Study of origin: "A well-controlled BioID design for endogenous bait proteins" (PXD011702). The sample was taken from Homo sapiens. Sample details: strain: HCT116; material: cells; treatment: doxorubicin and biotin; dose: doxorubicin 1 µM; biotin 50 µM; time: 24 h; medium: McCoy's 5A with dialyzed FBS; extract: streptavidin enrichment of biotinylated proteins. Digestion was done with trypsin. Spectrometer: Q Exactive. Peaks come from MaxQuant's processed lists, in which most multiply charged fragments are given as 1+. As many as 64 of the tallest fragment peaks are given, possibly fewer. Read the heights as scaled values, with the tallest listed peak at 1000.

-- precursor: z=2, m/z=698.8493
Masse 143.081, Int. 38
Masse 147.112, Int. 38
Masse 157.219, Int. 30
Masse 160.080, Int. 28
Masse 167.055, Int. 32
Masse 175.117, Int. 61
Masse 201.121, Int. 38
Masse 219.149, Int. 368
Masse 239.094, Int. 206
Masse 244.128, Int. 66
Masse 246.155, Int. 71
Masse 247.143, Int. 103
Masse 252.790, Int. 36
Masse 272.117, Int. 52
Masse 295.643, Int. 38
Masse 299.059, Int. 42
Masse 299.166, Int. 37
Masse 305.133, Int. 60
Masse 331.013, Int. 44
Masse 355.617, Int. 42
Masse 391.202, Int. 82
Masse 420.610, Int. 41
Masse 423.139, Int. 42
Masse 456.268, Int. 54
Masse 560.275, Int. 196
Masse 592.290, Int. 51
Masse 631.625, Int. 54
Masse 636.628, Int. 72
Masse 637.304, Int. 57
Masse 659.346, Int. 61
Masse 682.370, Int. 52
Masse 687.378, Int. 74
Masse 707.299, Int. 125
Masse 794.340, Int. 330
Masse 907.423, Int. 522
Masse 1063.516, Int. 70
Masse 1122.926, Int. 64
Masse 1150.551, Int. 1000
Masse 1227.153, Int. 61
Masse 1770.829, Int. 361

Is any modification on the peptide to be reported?
None.

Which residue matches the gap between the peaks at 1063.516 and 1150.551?
Gap: 87.035 | Match: serine (S) | Residue mass: 87.032

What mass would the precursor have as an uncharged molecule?
1395.684 Da [(m/z − 1.00728) × 2].

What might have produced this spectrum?
FVSGVLSDQMSAR
Confidence in the match: high

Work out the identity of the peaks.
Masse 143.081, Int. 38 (unassigned)
Masse 147.112, Int. 38 (unassigned)
Masse 157.219, Int. 30 (unassigned)
Masse 160.080, Int. 28 (unassigned)
Masse 167.055, Int. 32 (unassigned)
Masse 175.117, Int. 61 (y1)
Masse 201.121, Int. 38 (internal-LS)
Masse 219.149, Int. 368 (a2)
Masse 239.094, Int. 206 (unassigned)
Masse 244.128, Int. 66 (internal-VSG)
Masse 246.155, Int. 71 (y2)
Masse 247.143, Int. 103 (b2)
Masse 252.790, Int. 36 (unassigned)
Masse 272.117, Int. 52 (unassigned)
Masse 295.643, Int. 38 (unassigned)
Masse 299.059, Int. 42 (unassigned)
Masse 299.166, Int. 37 (unassigned)
Masse 305.133, Int. 60 (unassigned)
Masse 331.013, Int. 44 (unassigned)
Masse 355.617, Int. 42 (unassigned)
Masse 391.202, Int. 82 (b4)
Masse 420.610, Int. 41 (unassigned)
Masse 423.139, Int. 42 (unassigned)
Masse 456.268, Int. 54 (unassigned)
Masse 560.275, Int. 196 (unassigned)
Masse 592.290, Int. 51 (y5)
Masse 631.625, Int. 54 (unassigned)
Masse 636.628, Int. 72 (unassigned)
Masse 637.304, Int. 57 (unassigned)
Masse 659.346, Int. 61 (unassigned)
Masse 682.370, Int. 52 (unassigned)
Masse 687.378, Int. 74 (unassigned)
Masse 707.299, Int. 125 (unassigned)
Masse 794.340, Int. 330 (y7)
Masse 907.423, Int. 522 (y8)
Masse 1063.516, Int. 70 (y10)
Masse 1122.926, Int. 64 (unassigned)
Masse 1150.551, Int. 1000 (y11)
Masse 1227.153, Int. 61 (unassigned)
Masse 1770.829, Int. 361 (unassigned)